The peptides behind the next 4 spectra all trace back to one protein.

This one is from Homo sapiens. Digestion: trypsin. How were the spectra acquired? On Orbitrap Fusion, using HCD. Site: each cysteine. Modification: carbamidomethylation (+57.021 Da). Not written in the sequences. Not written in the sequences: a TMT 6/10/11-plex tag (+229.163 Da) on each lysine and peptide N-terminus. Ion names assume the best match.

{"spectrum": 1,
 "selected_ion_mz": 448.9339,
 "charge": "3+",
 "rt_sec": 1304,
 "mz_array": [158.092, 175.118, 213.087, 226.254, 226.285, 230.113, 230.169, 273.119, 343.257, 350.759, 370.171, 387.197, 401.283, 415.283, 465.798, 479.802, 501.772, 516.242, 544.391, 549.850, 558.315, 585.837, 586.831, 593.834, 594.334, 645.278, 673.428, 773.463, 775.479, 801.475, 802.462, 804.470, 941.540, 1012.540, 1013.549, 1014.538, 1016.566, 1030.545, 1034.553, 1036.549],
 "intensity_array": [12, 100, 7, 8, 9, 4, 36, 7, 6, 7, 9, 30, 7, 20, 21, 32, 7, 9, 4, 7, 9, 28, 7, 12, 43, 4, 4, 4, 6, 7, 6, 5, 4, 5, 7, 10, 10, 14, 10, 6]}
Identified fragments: 175.118 = y1 +R; 387.197 = y3 +PD; 516.242 = y4 +E; 645.278 = y5 +E; 501.772 = y6^2 +K; 343.257 = b1 +L; 350.759 = b2^2 +K; 415.283 = b3^2 +E; 479.802 = b4^2 +E; 585.837 = b6^2 +PD; 158.092 = y1-NH3; 273.119 = y2-NH3; 370.171 = y3-NH3; 213.087 = internal PD; 230.169 = intact tag
ID: LKEEPDR
How sure: 99%

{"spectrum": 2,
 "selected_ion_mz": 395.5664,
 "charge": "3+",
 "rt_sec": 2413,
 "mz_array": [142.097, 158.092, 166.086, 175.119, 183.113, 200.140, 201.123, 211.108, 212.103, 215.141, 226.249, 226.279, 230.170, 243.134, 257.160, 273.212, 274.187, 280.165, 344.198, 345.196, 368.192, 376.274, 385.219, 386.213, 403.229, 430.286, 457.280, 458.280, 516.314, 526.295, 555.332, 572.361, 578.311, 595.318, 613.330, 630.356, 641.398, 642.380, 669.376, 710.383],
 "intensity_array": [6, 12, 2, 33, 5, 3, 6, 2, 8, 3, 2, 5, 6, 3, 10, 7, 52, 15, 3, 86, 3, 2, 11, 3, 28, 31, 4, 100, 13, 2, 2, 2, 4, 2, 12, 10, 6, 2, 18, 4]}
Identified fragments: 175.119 = y1 +R; 274.187 = y2 +V; 403.229 = y3 +E; 516.314 = y4 +I; 630.356 = y5 +N; 345.196 = b1 +D; 458.280 = b2 +L; 555.332 = b3 +P; 669.376 = b4 +N; 158.092 = y1-NH3; 257.160 = y2-NH3; 385.219 = y3-H2O; 613.330 = y5-NH3; 710.383 = y6-NH3; 430.286 = a2; 212.103 = internal PN; 215.141 = internal IE-CO; 243.134 = internal IE; 230.170 = intact tag
ID: DLPNIEVR
How sure: 99%

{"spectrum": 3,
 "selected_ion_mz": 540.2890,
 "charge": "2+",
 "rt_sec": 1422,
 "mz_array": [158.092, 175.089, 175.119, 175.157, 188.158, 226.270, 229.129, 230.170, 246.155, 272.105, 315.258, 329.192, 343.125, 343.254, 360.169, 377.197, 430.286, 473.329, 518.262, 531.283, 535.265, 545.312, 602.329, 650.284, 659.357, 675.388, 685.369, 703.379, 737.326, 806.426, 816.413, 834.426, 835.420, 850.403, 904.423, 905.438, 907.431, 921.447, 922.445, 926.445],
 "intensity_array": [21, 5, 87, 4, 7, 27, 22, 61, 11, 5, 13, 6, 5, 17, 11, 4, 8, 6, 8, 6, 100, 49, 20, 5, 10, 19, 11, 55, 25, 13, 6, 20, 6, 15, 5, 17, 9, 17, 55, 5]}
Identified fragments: 175.119 = y1 +R; 246.155 = y2 +A; 377.197 = y3 +M; 535.265 = y5 +GT; 650.284 = y6 +D; 737.326 = y7 +S; 343.254 = b1 +L; 430.286 = b2 +S; 545.312 = b3 +D; 602.329 = b4 +G; 703.379 = b5 +T; 834.426 = b6 +M; 158.092 = y1-NH3; 229.129 = y2-NH3; 360.169 = y3-NH3; 685.369 = b5-H2O; 816.413 = b6-H2O; 315.258 = a1; 675.388 = a5; 806.426 = a6; 531.283 = parent-H2O^2; 230.170 = intact tag
ID: LSDGTMAR
How sure: 99%

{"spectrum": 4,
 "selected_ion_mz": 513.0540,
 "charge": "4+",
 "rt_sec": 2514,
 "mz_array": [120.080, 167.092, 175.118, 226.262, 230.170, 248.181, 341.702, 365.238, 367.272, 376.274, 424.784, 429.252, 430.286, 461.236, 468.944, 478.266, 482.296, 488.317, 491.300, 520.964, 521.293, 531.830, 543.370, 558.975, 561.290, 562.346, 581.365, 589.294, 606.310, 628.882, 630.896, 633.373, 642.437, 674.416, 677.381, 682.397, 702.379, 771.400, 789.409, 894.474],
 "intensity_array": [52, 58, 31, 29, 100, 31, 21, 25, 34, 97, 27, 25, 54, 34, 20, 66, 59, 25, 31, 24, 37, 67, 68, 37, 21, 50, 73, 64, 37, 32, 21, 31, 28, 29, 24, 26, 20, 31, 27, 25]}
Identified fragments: 376.274 = y1 +K; 367.272 = y2^2 +K; 424.784 = y3^2 +D; 482.296 = y4^2 +D; 531.830 = y5^2 +V; 581.365 = y6^2 +V; 630.896 = y7^2 +V; 674.416 = y8^2 +S; 461.236 = b2 +AC; 589.294 = b3 +Q; 702.379 = b4 +L; 789.409 = b5 +S; 771.400 = b5-H2O; 230.170 = intact tag
ID: ACQLSVVVDDKK
How sure: 99%

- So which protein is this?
  DNA (cytosine-5)-methyltransferase 1 (DNMT1, P26358).